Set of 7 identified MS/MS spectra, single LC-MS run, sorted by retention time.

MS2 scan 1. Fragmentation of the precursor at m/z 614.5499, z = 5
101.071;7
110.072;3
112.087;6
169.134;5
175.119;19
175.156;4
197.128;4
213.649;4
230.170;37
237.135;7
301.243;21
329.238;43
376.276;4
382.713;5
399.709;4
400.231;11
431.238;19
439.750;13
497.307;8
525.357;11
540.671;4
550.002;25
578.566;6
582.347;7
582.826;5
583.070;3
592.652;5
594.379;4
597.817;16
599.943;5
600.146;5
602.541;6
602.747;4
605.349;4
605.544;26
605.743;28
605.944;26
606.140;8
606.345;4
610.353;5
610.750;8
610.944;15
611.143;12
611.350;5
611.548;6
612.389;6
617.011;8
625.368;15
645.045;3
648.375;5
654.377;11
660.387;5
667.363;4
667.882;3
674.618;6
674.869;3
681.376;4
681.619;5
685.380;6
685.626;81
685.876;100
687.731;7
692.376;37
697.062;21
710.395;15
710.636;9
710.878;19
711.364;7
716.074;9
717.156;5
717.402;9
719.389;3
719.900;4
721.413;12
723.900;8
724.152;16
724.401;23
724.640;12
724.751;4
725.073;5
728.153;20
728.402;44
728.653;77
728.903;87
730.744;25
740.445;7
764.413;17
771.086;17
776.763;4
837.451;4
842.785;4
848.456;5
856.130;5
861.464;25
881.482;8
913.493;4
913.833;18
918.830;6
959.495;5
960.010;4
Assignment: (tmt)-VPVSQPRPEAK(tmt)PESQTPPQRPQR as its M+1 isotope (confident)
Calculated monoisotopic mass: 3066.7092 Da
Marked peaks: 175.12: y1; 400.23: y3; 439.75: y7^2; 597.82: y10^2; 617.01: y14^3; 692.38: y16^3; 776.76: y18^3; 848.46: y20^3; 881.48: y21^3; 913.83: y22^3; 329.24: b1; 525.36: b3; 612.39: b4; 740.45: b5; 497.31: b7^2; 610.35: b9^2; 550.00: b11^3; 582.35: b12^3; 625.37: b13^3; 654.38: b14^3; 697.06: b15^3; 730.74: b16^3; 667.36: y5-NH3; 764.41: y6-NH3; 382.71: y6-NH3^2; 861.46: y7-NH3; 431.24: y7-NH3^2; 594.38: b4-H2O; 301.24: a1; 610.75: p-H2O^5; 610.94: p-NH3^5; 101.07: immonium Q; 112.09: immonium R-NH3; 230.17: tag ion; 611.14: p-NH3^5 iso1

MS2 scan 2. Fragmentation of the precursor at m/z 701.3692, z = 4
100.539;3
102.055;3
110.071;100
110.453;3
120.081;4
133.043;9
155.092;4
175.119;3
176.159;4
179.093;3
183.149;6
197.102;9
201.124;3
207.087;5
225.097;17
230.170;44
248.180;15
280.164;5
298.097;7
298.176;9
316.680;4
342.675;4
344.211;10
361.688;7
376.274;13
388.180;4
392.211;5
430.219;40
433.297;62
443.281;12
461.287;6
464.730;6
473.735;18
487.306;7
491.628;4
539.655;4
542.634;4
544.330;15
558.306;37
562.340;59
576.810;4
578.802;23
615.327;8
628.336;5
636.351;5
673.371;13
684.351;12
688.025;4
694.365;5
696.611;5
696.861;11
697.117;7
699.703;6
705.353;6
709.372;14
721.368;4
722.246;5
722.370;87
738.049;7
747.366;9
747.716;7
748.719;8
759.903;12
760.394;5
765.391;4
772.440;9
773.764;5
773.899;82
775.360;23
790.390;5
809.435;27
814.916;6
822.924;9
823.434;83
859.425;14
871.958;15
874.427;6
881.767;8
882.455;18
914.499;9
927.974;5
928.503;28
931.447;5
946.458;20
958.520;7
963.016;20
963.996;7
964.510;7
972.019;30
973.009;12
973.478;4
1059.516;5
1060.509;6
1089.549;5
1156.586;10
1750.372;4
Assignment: (tmt)-NVN(deam)GC(cam)VGEK(tmt)EVPISHC(cam)EGK(tmt) as its M+1 isotope (fairly confident)
Calculated monoisotopic mass: 2800.4456 Da
Protein match: von Willebrand factor (VWF, F5XVB5)
Protein positions: 2722-2740
Marked peaks: 376.27: y1; 433.30: y2; 562.34: y3; 722.37: y4; 361.69: y4^2; 859.43: y5; 430.22: y5^2; 946.46: y6; 473.74: y6^2; 1156.59: y8; 578.80: y8^2; 628.34: y9^2; 964.51: y13^2; 748.72: y16^3; 344.21: b1; 443.28: b2; 558.31: b3; 615.33: b4; 775.36: b5; 874.43: b6; 931.45: b7; 709.37: b9^2; 773.90: b10^2; 823.43: b11^2; 871.96: b12^2; 928.50: b13^2; 972.02: b14^2; 747.37: b16^3; 790.39: b17^3; 544.33: y3-H2O; 705.35: y4-NH3; 464.73: y6-H2O^2; 684.35: y10-NH3^2; 765.39: b10-NH3^2; 814.92: b11-NH3^2; 963.02: b14-H2O^2; 696.61: p-H2O^4; 696.86: p-NH3^4; 197.10: int SH-CO; 201.12: int IS; 207.09: int SH-H2O; 225.10: int SH; 280.16: int PIS-H2O; 298.10: int HC(cam); 298.18: int PIS; 487.31: int EK(tmt); 673.37: int GEK(tmt)E; 102.06: immonium E; 110.07: immonium H; 133.04: immonium C(cam); 230.17: tag ion; 697.12: p-NH3^4 iso1

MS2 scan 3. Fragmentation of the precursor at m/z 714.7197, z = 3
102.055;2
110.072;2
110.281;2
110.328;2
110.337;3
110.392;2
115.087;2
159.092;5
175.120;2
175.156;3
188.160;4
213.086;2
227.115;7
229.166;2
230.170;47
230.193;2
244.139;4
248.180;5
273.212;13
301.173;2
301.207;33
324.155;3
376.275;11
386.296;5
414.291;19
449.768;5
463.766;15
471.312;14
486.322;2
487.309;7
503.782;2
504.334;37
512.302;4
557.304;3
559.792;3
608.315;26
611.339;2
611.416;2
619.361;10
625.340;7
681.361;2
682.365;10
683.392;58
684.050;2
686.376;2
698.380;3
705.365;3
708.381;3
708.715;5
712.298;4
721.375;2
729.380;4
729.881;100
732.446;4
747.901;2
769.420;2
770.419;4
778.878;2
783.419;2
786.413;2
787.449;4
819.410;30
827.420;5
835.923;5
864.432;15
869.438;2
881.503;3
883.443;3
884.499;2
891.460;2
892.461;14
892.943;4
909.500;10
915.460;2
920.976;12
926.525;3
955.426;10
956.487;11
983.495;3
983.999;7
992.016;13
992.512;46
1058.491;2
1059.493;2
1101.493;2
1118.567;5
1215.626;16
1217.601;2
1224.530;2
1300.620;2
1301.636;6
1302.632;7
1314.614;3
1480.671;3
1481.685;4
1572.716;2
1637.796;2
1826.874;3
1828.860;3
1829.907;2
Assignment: (tmt)-ALGPDSRPPEC(cam)IDQK(tmt) as its M+1 isotope (confident)
Calculated monoisotopic mass: 2140.1352 Da
Marked peaks: 376.28: y1; 504.33: y2; 619.36: y3; 732.45: y4; 1118.57: y7; 559.79: y7^2; 1215.63: y8; 608.32: y8^2; 729.88: y10^2; 835.92: y12^2; 864.43: y13^2; 920.98: y14^2; 301.21: b1; 414.29: b2; 471.31: b3; 683.39: b5; 770.42: b6; 926.53: b7; 463.77: b7^2; 625.34: b10^2; 819.41: b13^2; 883.44: b14^2; 486.32: y2-H2O; 487.31: y2-NH3; 721.38: y10-NH3^2; 778.88: y11-NH3^2; 909.50: b7-NH3; 503.78: b8-NH3^2; 273.21: a1; 386.30: a2; 708.38: p-H2O^3; 708.72: p-NH3^3; 213.09: int PD; 244.14: int SR; 324.16: int PPE; 712.30: int PPEC(cam)ID; 102.06: immonium E; 230.17: tag ion

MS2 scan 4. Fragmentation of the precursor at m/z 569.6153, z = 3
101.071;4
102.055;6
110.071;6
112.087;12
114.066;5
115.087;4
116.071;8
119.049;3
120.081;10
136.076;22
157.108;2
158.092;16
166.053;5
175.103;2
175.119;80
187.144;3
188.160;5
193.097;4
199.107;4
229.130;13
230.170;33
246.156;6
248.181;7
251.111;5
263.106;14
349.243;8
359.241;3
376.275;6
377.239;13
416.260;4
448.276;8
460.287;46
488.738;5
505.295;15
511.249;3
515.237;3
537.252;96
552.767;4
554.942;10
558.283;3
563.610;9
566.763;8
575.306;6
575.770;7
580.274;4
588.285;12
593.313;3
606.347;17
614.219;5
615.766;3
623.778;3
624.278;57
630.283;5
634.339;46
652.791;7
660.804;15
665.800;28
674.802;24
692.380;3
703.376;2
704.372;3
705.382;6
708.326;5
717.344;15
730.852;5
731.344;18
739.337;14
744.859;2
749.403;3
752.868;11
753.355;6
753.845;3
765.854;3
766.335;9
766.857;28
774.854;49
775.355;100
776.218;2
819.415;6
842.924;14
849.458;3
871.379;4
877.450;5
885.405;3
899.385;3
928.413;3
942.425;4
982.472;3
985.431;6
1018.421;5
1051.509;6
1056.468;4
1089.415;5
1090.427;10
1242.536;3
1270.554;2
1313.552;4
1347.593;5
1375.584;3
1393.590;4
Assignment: (tmt)-FAGEAGGYQDTIAR with a sodium ion in place of a proton (+21.982 Da); the site is not settled (fairly confident)
Marked peaks: 175.12: y1; 246.16: y2; 359.24: y3; 460.29: y4; 537.25: y10^2; 630.28: y12^2; 665.80: y13^2; 377.24: b1; 448.28: b2; 505.30: b3; 634.34: b4; 705.38: b5; 819.42: b7; 982.47: b8; 157.11: y1-H2O; 158.09: y1-NH3; 229.13: y2-NH3; 580.27: y5-NH3; 708.33: y6-NH3; 871.38: y7-NH3; 928.41: y8-NH3; 985.43: y9-NH3; 1056.47: y10-NH3; 1242.54: y12-NH3; 1313.55: y13-NH3; 349.24: a1; 606.35: a4; 563.61: p-H2O^3; 101.07: immonium Q; 102.06: immonium E; 112.09: immonium R-NH3; 120.08: immonium F; 136.08: immonium Y; 230.17: tag ion

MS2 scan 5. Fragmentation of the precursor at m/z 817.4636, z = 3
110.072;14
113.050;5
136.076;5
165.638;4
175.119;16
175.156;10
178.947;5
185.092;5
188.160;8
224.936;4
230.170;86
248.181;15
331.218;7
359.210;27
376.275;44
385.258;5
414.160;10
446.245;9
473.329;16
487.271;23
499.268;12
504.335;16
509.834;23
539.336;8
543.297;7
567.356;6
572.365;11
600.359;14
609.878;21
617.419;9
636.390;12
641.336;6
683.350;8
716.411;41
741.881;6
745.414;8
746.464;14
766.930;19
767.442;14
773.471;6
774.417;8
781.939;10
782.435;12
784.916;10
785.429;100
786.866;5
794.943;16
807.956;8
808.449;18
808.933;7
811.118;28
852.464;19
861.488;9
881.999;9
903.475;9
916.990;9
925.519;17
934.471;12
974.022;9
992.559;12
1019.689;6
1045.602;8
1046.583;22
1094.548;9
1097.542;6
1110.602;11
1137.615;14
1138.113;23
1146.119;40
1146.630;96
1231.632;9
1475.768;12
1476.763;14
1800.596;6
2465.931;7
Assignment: (tmt)-EQISSISQEK(tmt)DELQK(tmt) as its M+1 isotope (confident)
Calculated monoisotopic mass: 2448.3680 Da
Protein match: Centromere-associated protein E (CENPE, A0A8V0Z615)
Protein positions: 1546-1560
Marked peaks: 376.28: y1; 504.34: y2; 617.42: y3; 746.46: y4; 861.49: y5; 609.88: y6^2; 781.94: y9^2; 882.00: y11^2; 925.52: y12^2; 359.21: b1; 487.27: b2; 600.36: b3; 774.42: b5; 1231.63: b9; 794.94: b10^2; 852.46: b11^2; 916.99: b12^2; 331.22: a1; 572.37: a3; 811.12: p-H2O^3; 230.17: tag ion; 782.44: y9^2 iso1

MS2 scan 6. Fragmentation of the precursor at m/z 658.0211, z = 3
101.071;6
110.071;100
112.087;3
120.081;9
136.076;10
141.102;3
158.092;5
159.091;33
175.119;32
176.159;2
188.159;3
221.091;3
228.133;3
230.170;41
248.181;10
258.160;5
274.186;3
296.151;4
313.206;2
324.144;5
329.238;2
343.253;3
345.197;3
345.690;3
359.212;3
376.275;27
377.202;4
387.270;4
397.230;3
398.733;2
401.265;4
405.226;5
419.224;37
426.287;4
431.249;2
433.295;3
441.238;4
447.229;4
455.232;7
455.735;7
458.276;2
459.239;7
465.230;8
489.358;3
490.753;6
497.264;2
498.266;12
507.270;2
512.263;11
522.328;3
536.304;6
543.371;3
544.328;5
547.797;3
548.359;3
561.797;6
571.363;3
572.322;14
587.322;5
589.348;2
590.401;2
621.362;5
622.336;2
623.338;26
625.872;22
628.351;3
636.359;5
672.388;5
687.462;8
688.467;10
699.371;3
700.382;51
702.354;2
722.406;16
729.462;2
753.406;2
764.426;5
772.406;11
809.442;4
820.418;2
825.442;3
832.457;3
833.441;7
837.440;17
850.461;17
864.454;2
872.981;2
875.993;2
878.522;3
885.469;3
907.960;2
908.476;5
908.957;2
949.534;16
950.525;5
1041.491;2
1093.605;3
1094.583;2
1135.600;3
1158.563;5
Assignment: (tmt)-N(deam)NIQHWVQVSC(cam)K(tmt) (fairly confident); alternatively (tmt)-NN(deam)IQHWVQVSC(cam)K(tmt) (doubtful)
Too few site-determining ions to place the modification firmly.
Calculated monoisotopic mass: 1971.0402 Da
Protein match: Nucleoporin 210 (NUP210, A0A8V1A6M1)
Protein positions: 698-709
Marked peaks (top candidate): 376.28: y1; 536.30: y2; 623.34: y3; 722.41: y4; 850.46: y5; 949.53: y6; 345.20: b1; 459.24: b2; 572.32: b3; 700.38: b4; 837.44: b5; 419.22: b5^2; 512.26: b6^2; 561.80: b7^2; 832.46: y5-H2O; 833.44: y5-NH3; 820.42: b5-NH3; 431.25: a2; 544.33: a3; 672.39: a4; 809.44: a5; 228.13: int NI; 296.15: int HW-CO; 324.14: int HW; 101.07: immonium Q; 110.07: immonium H; 159.09: immonium W; 230.17: tag ion

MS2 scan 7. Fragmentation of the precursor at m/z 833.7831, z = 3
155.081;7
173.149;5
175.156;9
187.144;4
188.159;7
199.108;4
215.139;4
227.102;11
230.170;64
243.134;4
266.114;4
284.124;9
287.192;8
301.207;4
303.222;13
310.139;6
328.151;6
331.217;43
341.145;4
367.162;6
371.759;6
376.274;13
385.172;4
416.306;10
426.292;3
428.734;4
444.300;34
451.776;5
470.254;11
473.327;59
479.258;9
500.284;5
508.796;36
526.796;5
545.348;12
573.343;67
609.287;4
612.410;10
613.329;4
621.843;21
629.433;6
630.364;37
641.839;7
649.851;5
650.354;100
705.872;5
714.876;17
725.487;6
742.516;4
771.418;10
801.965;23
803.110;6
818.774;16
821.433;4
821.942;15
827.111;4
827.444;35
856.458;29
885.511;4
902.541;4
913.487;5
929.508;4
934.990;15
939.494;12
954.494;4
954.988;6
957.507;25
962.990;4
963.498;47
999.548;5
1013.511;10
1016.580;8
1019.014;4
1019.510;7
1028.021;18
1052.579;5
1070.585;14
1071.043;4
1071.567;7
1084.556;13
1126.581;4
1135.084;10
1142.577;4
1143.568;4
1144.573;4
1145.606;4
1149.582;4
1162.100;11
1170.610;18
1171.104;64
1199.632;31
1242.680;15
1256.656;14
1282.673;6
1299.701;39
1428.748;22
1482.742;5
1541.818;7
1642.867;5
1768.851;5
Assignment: (tmt)-TLEGPETLEGPENC(cam)LRPK(tmt) as its M+1 isotope (confident)
Calculated monoisotopic mass: 2497.3252 Da
Protein match: LPS responsive beige-like anchor protein (LRBA, A0A8V0XM98)
Protein positions: 2773-2790
Marked peaks: 376.27: y1; 473.33: y2; 629.43: y3; 742.52: y4; 371.76: y4^2; 902.54: y5; 451.78: y5^2; 1016.58: y6; 508.80: y6^2; 1242.68: y8; 621.84: y8^2; 1299.70: y9; 650.35: y9^2; 1428.75: y10; 714.88: y10^2; 1541.82: y11; 771.42: y11^2; 1642.87: y12; 821.94: y12^2; 934.99: y14^2; 963.50: y15^2; 1028.02: y16^2; 1084.56: y17^2; 331.22: b1; 444.30: b2; 573.34: b3; 630.36: b4; 856.46: b6; 957.51: b7; 1070.59: b8; 1199.63: b9; 1256.66: b10; 1482.74: b12; 1013.51: b16^2; 725.49: y4-NH3; 885.51: y5-NH3; 500.28: y6-NH3^2; 613.33: y8-NH3^2; 1282.67: y9-NH3; 641.84: y9-NH3^2; 705.87: y10-H2O^2; 954.49: y15-H2O^2; 954.99: y15-NH3^2; 1019.01: y16-H2O^2; 1019.51: y16-NH3^2; 426.29: b2-H2O; 939.49: b7-H2O; 1052.58: b8-H2O; 303.22: a1; 416.31: a2; 545.35: a3; 929.51: a7; 827.44: p-H2O^3; 155.08: int GP; 187.14: int TL-CO; 199.11: int PE-CO; 215.14: int TL; 227.10: int PE; 243.13: int LE; 266.11: int EGP-H2O; 284.12: int EGP; 310.14: int PET-H2O; 328.15: int PET; 341.15: int PEN; 385.17: int GPET; 230.17: tag ion

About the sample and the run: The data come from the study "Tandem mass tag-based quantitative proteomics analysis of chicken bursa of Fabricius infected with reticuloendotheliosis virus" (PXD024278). The specimen is from Gallus gallus. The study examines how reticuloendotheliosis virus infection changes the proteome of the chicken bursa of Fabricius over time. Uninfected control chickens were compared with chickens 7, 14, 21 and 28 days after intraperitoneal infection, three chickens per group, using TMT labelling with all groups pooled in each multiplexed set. Sample details: strain: specific-pathogen-free chicken; material: bursa of Fabricius; fraction: 8. Proteolysis was carried out with trypsin. Spectra were acquired by HCD fragmentation; the instrument was Q Exactive Plus.